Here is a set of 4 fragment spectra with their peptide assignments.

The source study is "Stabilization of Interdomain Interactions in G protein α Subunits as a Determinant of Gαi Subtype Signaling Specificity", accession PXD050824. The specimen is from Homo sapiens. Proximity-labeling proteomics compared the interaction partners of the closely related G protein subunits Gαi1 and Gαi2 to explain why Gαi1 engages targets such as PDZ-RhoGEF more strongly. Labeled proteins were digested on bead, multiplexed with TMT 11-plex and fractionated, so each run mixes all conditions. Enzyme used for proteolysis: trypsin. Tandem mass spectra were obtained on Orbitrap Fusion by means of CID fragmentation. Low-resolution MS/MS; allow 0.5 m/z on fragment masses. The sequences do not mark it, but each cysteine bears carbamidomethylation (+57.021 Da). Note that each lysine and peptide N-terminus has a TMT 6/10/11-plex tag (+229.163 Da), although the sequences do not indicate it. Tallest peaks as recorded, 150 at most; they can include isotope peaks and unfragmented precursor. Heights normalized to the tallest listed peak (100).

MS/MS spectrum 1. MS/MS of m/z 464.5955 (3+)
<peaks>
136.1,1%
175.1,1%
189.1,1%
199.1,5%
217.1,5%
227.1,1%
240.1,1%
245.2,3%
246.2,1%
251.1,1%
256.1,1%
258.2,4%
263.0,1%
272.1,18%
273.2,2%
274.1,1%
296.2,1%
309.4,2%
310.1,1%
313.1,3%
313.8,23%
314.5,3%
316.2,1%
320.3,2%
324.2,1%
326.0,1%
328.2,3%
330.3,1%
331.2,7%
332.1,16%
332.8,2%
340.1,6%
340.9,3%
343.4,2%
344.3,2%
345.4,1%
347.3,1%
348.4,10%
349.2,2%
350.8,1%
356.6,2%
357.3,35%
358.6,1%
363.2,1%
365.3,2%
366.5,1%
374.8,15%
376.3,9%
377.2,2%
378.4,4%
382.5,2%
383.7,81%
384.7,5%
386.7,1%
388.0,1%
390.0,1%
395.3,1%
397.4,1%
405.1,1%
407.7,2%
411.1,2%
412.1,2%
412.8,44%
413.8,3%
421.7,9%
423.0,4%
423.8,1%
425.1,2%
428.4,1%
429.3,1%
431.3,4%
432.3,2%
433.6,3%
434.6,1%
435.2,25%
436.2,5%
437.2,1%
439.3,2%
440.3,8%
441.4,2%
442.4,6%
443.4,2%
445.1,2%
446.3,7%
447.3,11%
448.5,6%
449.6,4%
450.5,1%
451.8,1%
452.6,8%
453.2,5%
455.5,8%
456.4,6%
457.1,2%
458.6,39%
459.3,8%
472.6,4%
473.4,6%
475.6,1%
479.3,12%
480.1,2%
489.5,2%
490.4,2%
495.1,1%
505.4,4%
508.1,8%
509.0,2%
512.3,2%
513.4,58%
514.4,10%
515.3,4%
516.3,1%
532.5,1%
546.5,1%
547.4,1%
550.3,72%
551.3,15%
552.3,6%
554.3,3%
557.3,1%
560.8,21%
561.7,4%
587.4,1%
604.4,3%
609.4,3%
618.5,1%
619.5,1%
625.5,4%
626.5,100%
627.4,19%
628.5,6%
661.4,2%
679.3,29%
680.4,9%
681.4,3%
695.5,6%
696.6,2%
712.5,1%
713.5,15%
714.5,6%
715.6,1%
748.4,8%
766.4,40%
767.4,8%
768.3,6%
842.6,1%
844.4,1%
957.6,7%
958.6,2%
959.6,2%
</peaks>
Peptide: IVAISEDYPR - 99%
Elemental formula: C60[13C]4H103N14[15N]O19; Precursor neutral mass: 1390.765 Da
What each peak is:
  272.1 y2
  313.8 b4^2+
  340.1 y5^2+
  348.4 b5-H2O^2+
  357.3 b5^2+
  374.8 y6-H2O^2+
  383.7 y6^2+
  412.8 b6-H2O^2+
  421.7 b6^2+
  435.2 y3
  436.2 y3 isotope
  440.3 y7^2+
  442.4 b2
  443.4 b2 isotope
  458.6 prec-H2O^3+
  479.3 b7^2+
  513.4 b3
  514.4 b3 isotope
  550.3 y4
  551.3 y4 isotope
  560.8 b8^2+
  626.5 b4
  627.4 b4 isotope
  679.3 y5
  680.4 y5 isotope
  695.5 b5-H2O
  696.6 b5-H2O isotope
  713.5 b5
  714.5 b5 isotope
  748.4 y6-H2O
  766.4 y6
  767.4 y6 isotope
  957.6 b7
  958.6 b7 isotope

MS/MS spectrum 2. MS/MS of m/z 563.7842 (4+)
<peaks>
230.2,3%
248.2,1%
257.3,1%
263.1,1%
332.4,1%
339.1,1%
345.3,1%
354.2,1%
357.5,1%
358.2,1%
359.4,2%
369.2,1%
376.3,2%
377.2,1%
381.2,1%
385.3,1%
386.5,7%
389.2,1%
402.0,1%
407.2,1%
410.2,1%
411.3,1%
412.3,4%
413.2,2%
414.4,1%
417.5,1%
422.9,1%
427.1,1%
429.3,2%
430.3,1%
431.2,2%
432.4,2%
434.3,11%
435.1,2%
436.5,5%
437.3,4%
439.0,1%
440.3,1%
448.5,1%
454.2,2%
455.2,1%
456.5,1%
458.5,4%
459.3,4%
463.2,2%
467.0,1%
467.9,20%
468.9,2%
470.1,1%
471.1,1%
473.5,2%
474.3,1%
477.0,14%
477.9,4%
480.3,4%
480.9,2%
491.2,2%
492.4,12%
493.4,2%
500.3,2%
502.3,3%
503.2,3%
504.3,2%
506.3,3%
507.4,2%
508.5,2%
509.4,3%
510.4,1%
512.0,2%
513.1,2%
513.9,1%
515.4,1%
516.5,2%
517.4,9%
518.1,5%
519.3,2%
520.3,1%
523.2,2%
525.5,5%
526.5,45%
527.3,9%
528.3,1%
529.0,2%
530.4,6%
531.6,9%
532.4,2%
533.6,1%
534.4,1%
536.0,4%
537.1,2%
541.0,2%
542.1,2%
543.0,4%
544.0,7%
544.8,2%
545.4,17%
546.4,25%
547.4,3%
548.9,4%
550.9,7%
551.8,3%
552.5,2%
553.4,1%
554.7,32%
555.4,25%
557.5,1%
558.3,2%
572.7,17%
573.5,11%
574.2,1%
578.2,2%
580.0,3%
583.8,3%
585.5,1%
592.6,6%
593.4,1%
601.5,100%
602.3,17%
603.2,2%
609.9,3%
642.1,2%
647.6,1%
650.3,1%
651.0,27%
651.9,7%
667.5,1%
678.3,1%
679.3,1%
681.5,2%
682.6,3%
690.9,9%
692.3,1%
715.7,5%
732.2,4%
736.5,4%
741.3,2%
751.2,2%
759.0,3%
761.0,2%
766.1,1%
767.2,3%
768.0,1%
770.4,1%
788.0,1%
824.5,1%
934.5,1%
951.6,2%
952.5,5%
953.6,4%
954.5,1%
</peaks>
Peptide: SSSSTGSEVGGQSTGSNHK - 99%
Elemental formula: C84[13C]8H152N26[15N]2O37; Precursor neutral mass: 2251.108 Da
What each peak is:
  434.3 y11^3+
  477.0 b8^2+
  491.2 b3
  517.4 b9-H2O^2+
  526.5 b9^2+
  554.7 b10^2+
  572.7 y9^2+
  578.2 b4
  601.5 y10^2+
  651.0 y11^2+
  690.9 b13^2+
  736.5 b6
  759.0 y13^2+
  952.5 b8

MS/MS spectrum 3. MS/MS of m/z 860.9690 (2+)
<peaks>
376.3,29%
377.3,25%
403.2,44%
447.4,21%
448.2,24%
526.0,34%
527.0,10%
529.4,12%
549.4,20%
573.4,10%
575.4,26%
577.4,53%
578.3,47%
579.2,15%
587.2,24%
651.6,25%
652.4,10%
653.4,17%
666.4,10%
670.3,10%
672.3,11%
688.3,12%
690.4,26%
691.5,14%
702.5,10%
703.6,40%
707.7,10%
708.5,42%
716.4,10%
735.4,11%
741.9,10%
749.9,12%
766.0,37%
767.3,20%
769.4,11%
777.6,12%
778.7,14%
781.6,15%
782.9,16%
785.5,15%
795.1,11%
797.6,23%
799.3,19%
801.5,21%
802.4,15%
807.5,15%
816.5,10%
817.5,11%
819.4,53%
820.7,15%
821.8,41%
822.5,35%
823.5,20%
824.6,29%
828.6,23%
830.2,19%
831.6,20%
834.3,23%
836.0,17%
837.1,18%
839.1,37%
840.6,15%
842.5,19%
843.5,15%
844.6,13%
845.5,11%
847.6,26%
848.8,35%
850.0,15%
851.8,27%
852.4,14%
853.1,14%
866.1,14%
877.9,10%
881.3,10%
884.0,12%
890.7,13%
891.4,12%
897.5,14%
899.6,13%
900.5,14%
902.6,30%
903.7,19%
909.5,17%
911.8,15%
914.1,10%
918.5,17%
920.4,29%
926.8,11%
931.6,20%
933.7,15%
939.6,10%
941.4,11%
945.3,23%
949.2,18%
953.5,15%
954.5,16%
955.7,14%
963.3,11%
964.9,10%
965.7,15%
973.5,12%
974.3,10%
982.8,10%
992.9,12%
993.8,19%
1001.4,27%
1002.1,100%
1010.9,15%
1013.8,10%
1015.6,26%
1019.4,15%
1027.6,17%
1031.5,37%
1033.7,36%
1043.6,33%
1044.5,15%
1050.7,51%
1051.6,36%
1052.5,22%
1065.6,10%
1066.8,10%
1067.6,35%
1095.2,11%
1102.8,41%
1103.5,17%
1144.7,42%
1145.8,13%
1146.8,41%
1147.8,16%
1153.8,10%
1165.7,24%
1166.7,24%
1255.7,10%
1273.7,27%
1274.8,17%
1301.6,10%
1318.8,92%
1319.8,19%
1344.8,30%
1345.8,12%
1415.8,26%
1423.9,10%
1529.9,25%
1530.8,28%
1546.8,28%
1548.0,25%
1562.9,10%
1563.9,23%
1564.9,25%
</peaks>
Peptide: FAELETILGDIDR - 99%
Elemental formula: C74[13C]4H126N17[15N]O25; Precursor neutral mass: 1719.923 Da
What each peak is:
  377.3 b1
  403.2 y3
  549.4 a3
  575.4 y5
  577.4 b3
  690.4 b4
  691.5 b4 isotope
  801.5 y7 or b5-H2O
  819.4 b5
  902.6 y8
  903.7 y8 isotope
  1015.6 b7-H2O
  1031.5 y9
  1033.7 b7
  1144.7 y10
  1145.8 y10 isotope
  1146.8 b8
  1147.8 b8 isotope
  1255.7 y11-H2O
  1273.7 y11
  1274.8 y11 isotope
  1318.8 b10
  1319.8 b10 isotope
  1344.8 y12
  1345.8 y12 isotope
  1546.8 b12
  1548.0 b12 isotope

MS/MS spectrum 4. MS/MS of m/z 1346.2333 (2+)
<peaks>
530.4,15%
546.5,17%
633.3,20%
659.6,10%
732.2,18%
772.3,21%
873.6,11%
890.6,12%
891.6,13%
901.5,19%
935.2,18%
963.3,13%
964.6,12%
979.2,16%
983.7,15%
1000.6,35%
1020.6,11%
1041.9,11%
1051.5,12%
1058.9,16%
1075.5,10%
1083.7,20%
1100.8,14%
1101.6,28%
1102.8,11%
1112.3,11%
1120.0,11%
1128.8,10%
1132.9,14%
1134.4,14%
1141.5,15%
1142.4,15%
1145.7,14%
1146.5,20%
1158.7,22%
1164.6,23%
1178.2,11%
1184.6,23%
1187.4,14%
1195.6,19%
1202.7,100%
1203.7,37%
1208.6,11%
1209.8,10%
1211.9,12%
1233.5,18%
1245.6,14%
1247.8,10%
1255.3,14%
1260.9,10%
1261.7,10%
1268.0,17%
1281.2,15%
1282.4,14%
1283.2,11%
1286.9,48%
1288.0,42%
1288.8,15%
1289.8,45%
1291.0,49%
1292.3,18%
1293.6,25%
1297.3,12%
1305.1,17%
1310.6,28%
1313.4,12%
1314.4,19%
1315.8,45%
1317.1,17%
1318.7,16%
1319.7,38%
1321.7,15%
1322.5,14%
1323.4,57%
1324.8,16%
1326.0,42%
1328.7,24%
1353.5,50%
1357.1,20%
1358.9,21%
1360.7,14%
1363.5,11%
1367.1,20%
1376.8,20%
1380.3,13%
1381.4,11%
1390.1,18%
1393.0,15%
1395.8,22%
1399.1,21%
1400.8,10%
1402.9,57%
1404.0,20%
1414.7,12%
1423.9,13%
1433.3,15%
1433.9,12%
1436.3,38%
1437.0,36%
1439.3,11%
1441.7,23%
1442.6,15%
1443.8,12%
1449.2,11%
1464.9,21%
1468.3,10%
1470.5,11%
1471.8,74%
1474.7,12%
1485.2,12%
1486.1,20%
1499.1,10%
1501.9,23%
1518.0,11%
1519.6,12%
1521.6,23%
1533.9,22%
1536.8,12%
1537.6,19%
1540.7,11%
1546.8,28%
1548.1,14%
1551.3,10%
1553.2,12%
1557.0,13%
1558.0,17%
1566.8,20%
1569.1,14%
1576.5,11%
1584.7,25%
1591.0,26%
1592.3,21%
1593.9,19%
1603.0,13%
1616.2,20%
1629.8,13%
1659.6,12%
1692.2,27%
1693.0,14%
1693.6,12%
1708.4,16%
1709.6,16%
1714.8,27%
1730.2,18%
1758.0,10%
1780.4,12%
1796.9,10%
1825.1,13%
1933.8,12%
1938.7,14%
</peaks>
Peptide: NWIEEVTGMSIGPNFQLGLK - 99%
Elemental formula: C117[13C]8H197N27[15N]2O34S; Precursor neutral mass: 2690.452 Da
What each peak is:
  530.4 b2
  546.5 y3
  659.6 y4
  873.6 a5
  901.5 b5
  983.7 b6-NH3
  1000.6 b6
  1083.7 b7-H2O
  1101.6 b7
  1102.8 b7 isotope
  1145.7 y8
  1158.7 b8
  1202.7 y9
  1203.7 y9 isotope
  1289.8 b9
  1315.8 y10
  1376.8 b10
  1402.9 y11
  1404.0 y11 isotope
  1471.8 b11-H2O
  1533.9 y12
  1546.8 b12
  1591.0 y13
  1758.0 b14